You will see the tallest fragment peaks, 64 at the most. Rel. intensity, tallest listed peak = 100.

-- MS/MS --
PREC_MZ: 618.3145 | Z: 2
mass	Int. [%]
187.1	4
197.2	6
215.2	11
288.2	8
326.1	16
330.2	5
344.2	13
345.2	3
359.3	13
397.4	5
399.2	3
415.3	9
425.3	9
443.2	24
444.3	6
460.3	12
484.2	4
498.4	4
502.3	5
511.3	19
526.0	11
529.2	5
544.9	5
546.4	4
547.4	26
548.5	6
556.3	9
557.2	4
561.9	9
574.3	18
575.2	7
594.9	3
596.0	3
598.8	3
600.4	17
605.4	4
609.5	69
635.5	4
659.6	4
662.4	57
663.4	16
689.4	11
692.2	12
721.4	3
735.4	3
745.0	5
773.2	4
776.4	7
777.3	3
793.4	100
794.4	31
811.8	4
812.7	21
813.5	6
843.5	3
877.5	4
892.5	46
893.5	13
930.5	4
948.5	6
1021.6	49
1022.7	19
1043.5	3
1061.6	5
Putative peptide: LTEVMDSTALR
Conf.: 0.99
Runners-up: -
PTMs: none
Elemental formula: C51H90N14O19S
Calculated monoisotopic mass: 1234.6227 Da
Share of listed intensity explained: 82%
Taxon: Chlamydomonas reinhardtii
Peaks accounted for:
187.1 a2
197.2 b2-H2O
215.2 b2
288.2 y2
326.1 b3-H2O
344.2 b3
359.3 y3
397.4 y7^2+
415.3 a4
425.3 b4-H2O
443.2 b4
444.3 b4 iso1
460.3 y4
511.3 y9^2+
529.2 y5-H2O
546.4 a5
547.4 y5
548.5 y5 iso1
556.3 b5-H2O
557.2 b5-H2O iso1
561.9 y10^2+
574.3 b5
575.2 b5 iso1
609.5 precursor-H2O^2+
662.4 y6
663.4 y6 iso1
689.4 b6
793.4 y7
794.4 y7 iso1
877.5 b8
892.5 y8
893.5 y8 iso1
930.5 b9-H2O
948.5 b9
1021.6 y9
1022.7 y9 iso1
1043.5 b10-H2O
1061.6 b10

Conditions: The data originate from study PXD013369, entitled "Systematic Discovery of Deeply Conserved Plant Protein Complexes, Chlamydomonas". The specimen is from Chlamydomonas reinhardtii. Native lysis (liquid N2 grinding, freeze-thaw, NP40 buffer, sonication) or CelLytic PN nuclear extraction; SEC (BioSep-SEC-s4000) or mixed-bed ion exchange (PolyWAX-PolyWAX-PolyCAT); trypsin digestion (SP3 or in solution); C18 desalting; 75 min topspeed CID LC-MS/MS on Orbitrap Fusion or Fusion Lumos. Sample conditions: run type: fraction series; strain: UTEX 2337 (cell wall-less); material: whole cells; extract: nuclear extract (CelLytic PN kit); method: size exclusion fractionation (BioSep-SEC-s4000), Orbitrap Fusion; fraction: 34. Proteins were cut into peptides with trypsin. Fragment m/z values are accurate only to about 0.5.